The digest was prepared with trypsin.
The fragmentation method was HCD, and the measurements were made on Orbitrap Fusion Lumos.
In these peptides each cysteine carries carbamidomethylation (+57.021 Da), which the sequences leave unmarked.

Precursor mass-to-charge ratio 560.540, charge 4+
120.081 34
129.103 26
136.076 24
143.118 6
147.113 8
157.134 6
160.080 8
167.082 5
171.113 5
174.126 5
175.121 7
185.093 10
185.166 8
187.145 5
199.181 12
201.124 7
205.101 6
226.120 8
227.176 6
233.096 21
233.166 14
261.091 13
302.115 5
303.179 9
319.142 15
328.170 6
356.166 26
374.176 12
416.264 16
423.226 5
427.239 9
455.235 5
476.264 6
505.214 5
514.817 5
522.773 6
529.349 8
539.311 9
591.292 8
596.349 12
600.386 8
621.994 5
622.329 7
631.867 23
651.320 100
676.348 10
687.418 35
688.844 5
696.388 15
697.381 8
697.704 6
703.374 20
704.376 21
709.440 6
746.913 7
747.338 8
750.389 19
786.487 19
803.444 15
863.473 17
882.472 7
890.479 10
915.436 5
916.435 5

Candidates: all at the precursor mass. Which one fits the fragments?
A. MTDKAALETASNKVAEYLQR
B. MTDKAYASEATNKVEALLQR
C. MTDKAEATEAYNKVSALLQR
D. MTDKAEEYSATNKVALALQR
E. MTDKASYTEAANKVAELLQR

C. Count of matched b and y ions: 6 for A, 8 for B, 17 for C, 7 for D and 8 for E.

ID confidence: 99%
Labelled peaks:
imm. Y: 136.076
y1: 175.121
a2: 205.101
b2: 233.096
y2: 303.179
b7²⁺: 374.176
y3: 416.264
y9²⁺: 514.817
y4: 529.349
y10²⁺: 596.349
y5: 600.386
y11²⁺: 631.867
y6: 687.418
y12²⁺: 696.388
y19³⁺: 703.374
y13²⁺: 746.913
b7: 747.338
y7: 786.487
y16²⁺: 882.472
Apparently also in the isolation window: NGFVLDGFPR (2+), giving b3 319.142, y4 476.264, y5 591.292, y6 704.376, y7 803.444